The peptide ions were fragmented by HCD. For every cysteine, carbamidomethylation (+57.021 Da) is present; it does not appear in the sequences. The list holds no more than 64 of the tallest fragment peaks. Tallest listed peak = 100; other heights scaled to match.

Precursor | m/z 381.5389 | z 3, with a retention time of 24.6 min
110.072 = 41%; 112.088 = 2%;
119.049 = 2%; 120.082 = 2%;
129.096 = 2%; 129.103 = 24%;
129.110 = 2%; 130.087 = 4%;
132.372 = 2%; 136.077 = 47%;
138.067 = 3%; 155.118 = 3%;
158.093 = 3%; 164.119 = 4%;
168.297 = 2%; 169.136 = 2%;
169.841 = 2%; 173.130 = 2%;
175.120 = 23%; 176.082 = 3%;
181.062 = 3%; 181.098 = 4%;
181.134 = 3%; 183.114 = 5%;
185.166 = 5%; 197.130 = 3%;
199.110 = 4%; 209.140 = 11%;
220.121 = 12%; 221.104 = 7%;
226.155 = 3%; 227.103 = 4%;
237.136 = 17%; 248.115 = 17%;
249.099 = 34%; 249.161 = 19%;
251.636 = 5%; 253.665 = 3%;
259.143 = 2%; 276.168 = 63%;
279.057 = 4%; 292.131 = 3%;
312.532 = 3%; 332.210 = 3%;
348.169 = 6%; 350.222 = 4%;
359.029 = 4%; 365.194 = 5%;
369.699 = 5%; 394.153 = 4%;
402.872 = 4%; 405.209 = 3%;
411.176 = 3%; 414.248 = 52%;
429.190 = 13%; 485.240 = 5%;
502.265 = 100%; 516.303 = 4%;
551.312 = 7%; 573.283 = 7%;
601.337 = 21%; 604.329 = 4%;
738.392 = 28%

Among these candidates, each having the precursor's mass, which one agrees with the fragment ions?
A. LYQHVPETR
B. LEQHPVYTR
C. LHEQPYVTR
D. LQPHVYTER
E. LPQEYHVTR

A
How many b and y ions does each candidate match? 8 for A, 3 for B, 2 for C, 4 for D and 2 for E.

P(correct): 99%
Annotated peaks: 502.265 [y4] | 276.168 [y2] | 136.077 [immonium Y] | 110.072 [immonium H] | 738.392 [b6] | 175.120 [y1] | 601.337 [y5] | 249.161 [a2] | 237.136 [int HV] | 429.190 [int YQH] | 209.140 [int HV-CO] | 365.194 [int QHV] | 369.699 [b6++] | 251.636 [y4++] | 485.240 [y4-NH3] | 199.110 [int PE-CO] | 227.103 [int PE] | 405.209 [b3] | 197.130 [int VP] | 292.131 [int YQ] | 158.093 [y1-NH3] | 259.143 [b2-H2O] | 112.088 [immonium R-NH3] | 169.136 [int VP-CO]